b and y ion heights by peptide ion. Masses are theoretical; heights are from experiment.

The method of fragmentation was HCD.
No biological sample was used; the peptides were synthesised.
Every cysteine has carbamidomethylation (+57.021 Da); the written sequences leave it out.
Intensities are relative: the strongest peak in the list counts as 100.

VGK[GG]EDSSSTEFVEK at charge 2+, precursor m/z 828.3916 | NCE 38
147.113	52	y1+
157.097	9	b2+
276.155	69	y2+
375.224	48	y3+
399.235	100	b3+
522.292	76	y4+
528.278	12	b4+
643.305	6	b5+
651.335	25	y5+
752.383	12	y6+
817.369	10	b7+
839.415	21	y7+
926.447	23	y8+
1013.479	34	y9+
1128.505	47	y10+
1257.548	56	y11+

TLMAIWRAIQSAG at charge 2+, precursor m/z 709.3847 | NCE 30
147.076	17	y2+
215.139	100	b2+
234.108	18	y3+
346.180	37	b3+
362.167	11	y4+
417.217	39	b4+
472.263	6	b8++
530.301	8	b5+
702.389	23	y7+
872.481	13	b7+
888.469	77	y8+
943.518	20	b8+
1001.553	44	y9+
1056.602	53	b9+
1072.590	54	y10+
1184.661	36	b10+
1203.630	65	y11+

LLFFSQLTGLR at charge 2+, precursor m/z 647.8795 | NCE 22
175.119	5	y1+
227.175	53	b2+
288.203	2	y2+
345.224	11	y3+
374.244	32	b3+
446.272	16	y4+
461.261	4	y8++
521.312	9	b4+
534.795	100	y9++
559.356	17	y5+
591.338	13	y10++
608.344	9	b5+
687.415	28	y6+
736.403	6	b6+
774.447	48	y7+
849.487	5	b7+
921.515	52	y8+
950.535	3	b8+
1068.584	61	y9+
1120.640	2	b10+
1181.668	2	y10+

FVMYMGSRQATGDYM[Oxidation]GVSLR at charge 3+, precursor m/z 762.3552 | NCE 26
175.119	4	y1+
247.144	46	b2+
375.235	6	y3+
378.185	13	b3+
531.325	9	y5+
541.248	6	b4+
557.763	2	y10++
672.288	2	b5+
678.360	6	y6+
735.362	4	y13++
778.878	6	y14++
807.389	46	y15++
841.424	11	y7+
872.909	52	y16++
954.441	57	y17++
1013.472	7	y9+
1019.961	100	y18++
1069.495	7	y19++
1114.520	6	y10+
1171.539	2	b10+

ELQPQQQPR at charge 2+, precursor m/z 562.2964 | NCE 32
175.119	1	y1+
243.134	4	b2+
272.172	13	y2+
371.193	5	b3+
377.204	25	y6++
400.230	6	y3+
528.289	8	y4+
656.347	5	y5+
753.400	100	y6+
881.459	6	y7+

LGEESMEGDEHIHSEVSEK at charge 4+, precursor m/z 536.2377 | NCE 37
147.113	61	y1+
171.113	54	b2+
276.155	24	y2+
300.155	26	b3+
363.187	85	y3+
408.198	12	y7++
429.198	10	b4+
437.205	2	y11+++
456.213	4	y12+++
462.256	44	y4+
464.740	6	y8++
499.227	5	y13+++
516.230	13	b5+
533.270	35	y9++
542.907	1	y14+++
591.298	17	y5+
597.791	23	y10++
647.271	5	b6+
655.305	13	y11++
664.277	4	b12++
678.330	61	y6+
683.815	91	y12++
748.337	57	y13++
776.313	6	b7+
813.857	21	y14++
815.389	100	y7+
857.373	24	y15++
921.894	6	y16++
928.473	38	y8+
986.415	1	y17++
1065.532	10	y9+
1194.575	4	y10+
1366.623	4	y12+
1495.666	2	y13+